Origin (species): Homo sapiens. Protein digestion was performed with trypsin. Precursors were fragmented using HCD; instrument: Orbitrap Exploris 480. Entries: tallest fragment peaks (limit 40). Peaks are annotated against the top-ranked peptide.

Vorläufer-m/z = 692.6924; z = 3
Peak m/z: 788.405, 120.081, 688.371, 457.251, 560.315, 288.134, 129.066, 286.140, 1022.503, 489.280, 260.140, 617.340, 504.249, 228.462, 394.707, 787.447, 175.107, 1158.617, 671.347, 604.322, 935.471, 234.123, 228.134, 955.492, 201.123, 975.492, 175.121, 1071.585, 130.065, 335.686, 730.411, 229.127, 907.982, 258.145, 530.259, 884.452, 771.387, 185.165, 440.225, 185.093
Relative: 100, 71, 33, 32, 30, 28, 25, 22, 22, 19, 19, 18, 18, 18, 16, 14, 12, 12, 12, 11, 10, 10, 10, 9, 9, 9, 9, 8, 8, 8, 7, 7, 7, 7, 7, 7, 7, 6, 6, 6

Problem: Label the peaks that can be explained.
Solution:
mz,ion
175.121,y1
457.251,y5
229.127,y5^2
604.322,y6
788.405,y8
394.707,y8^2
935.471,y9
1022.503,y10
288.134,b2
530.259,b4
884.452,b8
955.492,b9
440.225,y5-NH3
771.387,y8-NH3
260.140,a2
129.066,internal GA
185.093,internal PS
201.123,internal LS
228.134,internal GAV
258.145,internal LSG
120.081,imm F

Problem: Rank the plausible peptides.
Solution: TWLEPLSGAVSFPSFPAGGR (almost certain)

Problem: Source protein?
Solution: Homeobox protein Hox-C9 (HOXC9, P31274), residues 95 to 114.

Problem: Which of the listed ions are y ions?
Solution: y1, y5, y6, y8, y9 and y10.

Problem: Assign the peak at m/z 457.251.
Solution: The peak at m/z 457.251 comes from y5, that is, the last 5 residues (PAGGR), charge 1+.